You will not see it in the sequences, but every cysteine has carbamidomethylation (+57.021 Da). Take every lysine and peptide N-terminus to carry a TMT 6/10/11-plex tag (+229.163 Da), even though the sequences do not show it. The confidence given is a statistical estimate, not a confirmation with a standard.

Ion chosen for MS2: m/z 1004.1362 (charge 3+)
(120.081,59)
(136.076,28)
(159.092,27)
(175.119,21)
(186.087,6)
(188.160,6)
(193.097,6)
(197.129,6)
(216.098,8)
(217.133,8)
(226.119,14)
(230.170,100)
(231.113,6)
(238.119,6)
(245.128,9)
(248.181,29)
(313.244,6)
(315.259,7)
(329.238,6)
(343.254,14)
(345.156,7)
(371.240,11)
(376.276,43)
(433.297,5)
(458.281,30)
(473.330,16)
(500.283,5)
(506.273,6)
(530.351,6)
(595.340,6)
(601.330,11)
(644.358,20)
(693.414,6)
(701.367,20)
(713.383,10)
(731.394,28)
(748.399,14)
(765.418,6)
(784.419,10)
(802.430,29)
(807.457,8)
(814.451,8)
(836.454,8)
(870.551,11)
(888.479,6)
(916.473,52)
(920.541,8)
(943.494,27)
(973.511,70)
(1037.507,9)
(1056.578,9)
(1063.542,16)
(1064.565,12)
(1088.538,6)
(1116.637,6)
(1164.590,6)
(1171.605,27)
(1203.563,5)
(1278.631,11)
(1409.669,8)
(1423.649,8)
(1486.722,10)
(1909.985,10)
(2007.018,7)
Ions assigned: y1 +R (175.12); y8 (1037.51); b1 +L (343.25); b2 +D (458.28); b3 +W (644.36); b4 +S (731.39); b5 +A (802.43); b6 +N (916.47); b7 +F (1063.54); b8 +T (1164.59); b9 +N (1278.63); b10 +M (1409.67); y3-CH4SO (371.24); y4-CH4SO (500.28); y5-CH4SO (601.33); y6-CH4SO (748.40); y8-CH4SO (973.51); y9-CH4SO (1088.54); y10-CH4SO (1203.56); y12-CH4SO (1423.65); b4-H2O (713.38); b5-H2O (784.42); a1 (315.26); a6 (888.48); internal WSA (345.16); immonium F (120.08); immonium Y (136.08); immonium W (159.09); cleaved tag (230.17)
Match: LDWSANFTNMLGYDDPQFTELM(+15.99)R with an M+1 precursor 90%; or LDWSANFTNMLGYDDP(+15.99)QFTELMR with an M+1 precursor 5%
Positional isomers that this scan does not fully resolve.
PTMs: oxidation on M22 | Chemical formula: C131[13C]4H198N31[15N]O42S2 | Matched intensity: 62% | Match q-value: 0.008 | Protein match: Citrate synthase (A0A289YR80) | Position in protein: 239-261 | Observed mass: 3009.387 Da (M+1 peak) | Order not shown by the fragments: L11-D15, P16-M22

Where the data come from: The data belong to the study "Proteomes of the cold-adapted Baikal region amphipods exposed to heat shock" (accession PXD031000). Proteins were proteolysed with trypsin. Instrument = Q Exactive. Fragment m/z values are singly charged equivalents where a charge could be assigned, and as recorded otherwise.